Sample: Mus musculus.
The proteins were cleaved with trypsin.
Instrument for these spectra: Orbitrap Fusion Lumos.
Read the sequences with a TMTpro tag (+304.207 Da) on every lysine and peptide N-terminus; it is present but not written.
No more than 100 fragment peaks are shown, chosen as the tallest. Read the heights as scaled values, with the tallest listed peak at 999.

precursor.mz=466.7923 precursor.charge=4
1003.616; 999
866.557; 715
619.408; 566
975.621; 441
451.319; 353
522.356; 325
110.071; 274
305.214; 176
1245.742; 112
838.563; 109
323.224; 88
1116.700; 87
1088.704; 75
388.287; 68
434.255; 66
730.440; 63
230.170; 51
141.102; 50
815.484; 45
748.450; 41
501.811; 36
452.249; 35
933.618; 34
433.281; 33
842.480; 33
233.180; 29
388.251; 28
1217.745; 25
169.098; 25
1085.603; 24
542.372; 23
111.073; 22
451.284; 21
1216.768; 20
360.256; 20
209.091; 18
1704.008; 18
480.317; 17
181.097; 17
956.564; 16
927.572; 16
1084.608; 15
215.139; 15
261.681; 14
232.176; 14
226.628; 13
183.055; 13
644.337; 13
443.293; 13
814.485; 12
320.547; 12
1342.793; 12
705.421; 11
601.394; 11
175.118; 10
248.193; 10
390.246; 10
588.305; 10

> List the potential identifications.
1) EKHIEPAK: 0.99

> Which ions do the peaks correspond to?
451.319: y1 +K | 522.356: y2 +A | 261.681: y2++ | 619.408: y3 +P | 748.450: y4 +E | 434.255: b1 +E | 866.557: b2 +K | 1003.616: b3 +H | 1116.700: b4 +I | 1245.742: b5 +E | 1342.793: b6 +P | 601.394: y3-H2O | 730.440: y4-H2O | 838.563: a2 | 975.621: a3 | 1088.704: a4 | 1217.745: a5 | 141.102: internal-PA-CO | 169.098: internal-PA | 110.071: imm(H) | 305.214: intact tag | 111.073: imm(H) isotope